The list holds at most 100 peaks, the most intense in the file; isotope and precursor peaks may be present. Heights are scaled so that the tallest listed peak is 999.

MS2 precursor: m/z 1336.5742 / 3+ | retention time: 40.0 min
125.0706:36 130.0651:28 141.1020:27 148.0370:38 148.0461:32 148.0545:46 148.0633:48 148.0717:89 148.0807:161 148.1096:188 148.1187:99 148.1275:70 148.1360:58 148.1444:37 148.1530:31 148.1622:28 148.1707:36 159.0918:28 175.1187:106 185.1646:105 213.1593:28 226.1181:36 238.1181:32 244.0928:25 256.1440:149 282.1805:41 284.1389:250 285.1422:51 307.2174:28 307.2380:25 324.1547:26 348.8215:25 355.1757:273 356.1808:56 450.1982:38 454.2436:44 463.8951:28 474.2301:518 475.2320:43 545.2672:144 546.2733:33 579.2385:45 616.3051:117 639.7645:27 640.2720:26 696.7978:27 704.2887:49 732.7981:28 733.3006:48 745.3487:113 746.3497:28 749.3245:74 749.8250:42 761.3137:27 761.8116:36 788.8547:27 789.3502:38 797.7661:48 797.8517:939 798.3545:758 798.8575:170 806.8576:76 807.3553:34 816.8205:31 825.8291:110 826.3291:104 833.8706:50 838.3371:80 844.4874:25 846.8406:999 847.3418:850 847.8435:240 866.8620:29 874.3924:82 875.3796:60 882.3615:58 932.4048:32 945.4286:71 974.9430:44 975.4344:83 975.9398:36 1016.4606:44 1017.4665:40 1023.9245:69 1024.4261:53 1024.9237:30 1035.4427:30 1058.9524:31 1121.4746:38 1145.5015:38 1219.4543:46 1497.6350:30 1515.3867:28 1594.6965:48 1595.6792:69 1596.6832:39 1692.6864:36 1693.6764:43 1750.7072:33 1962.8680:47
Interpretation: VIPLAQDHEDENEEGGEVPWAPPEGS[+79.9663]EAAEEAAPSDR (prob. 85%); another sequence or form (prob. 15%)
Mods: phosphorylation on S26
Chemical formula: C166H248N45O69P
Monoisotopic mass: 4006.7018 Da
Explained intensity: 72%
Bond coverage: 14 of 36
Protein: Kinesin-like protein KIF1C (KIF1C, O43896)
Location: 871-907
Neutral mass: 4006.701 Da
Residues the ladder does not order: V1-I2, P3-Q6, D7-V18, P19-W20, P22-S26, P34-D36
Assigned peaks:
- 175.1187: y1
- 474.2301: y4
- 545.2672: y5
- 616.3051: y6
- 745.3487: y7
- 874.3924: y8
- 945.4286: y9
- 1016.4606: y10
- 1145.5015: y11
- 1692.6864: y16
- 846.8406: y16^2+
- 882.3615: y17^2+
- 1023.9245: y19^2+
- 1693.6764: y31^2+
- 213.1593: b2
- 1497.6350: y15-98
- 749.3245: y15-98^2+
- 1594.6965: y16-98
- 797.8517: y16-98^2+
- 838.3371: y16-17^2+
- 974.9430: y19-98^2+
- 185.1646: a2
- 244.0928: int(QD)
- 256.1440: int(PW-28)
- 282.1805: int(PLA)
- 284.1389: int(PW)
- 324.1547: int(PPE)
- 355.1757: int(PWA)
- 454.2436: int(VPWA)
- 159.0918: imm. W
- 285.1422: int(PW) isotope
- 356.1808: int(PWA) isotope
- 475.2320: y4 isotope
- 546.2733: y5 isotope
- 746.3497: y7 isotope
- 749.8250: y15-98^2+ isotope
- 798.3545: y16-98^2+ isotope
- 798.8575: y16-98^2+ 2nd isotope
- 847.3418: y16^2+ isotope
- 847.8435: y16^2+ 2nd isotope
- 1017.4665: y10 isotope
- 1024.4261: y19^2+ isotope
- 1024.9237: y19^2+ 2nd isotope

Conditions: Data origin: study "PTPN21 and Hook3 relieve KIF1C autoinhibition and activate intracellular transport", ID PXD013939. The origin of the sample is Homo sapiens. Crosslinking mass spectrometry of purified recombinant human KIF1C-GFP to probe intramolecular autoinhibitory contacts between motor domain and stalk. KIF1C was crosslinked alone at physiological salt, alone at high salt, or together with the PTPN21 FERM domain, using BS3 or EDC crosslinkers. The sample: material: purified recombinant KIF1C-GFP; treatment: none (KIF1C alone); salt: 150 mM NaCl. The peptides result from digestion with trypsin. The instrument used was Orbitrap Fusion.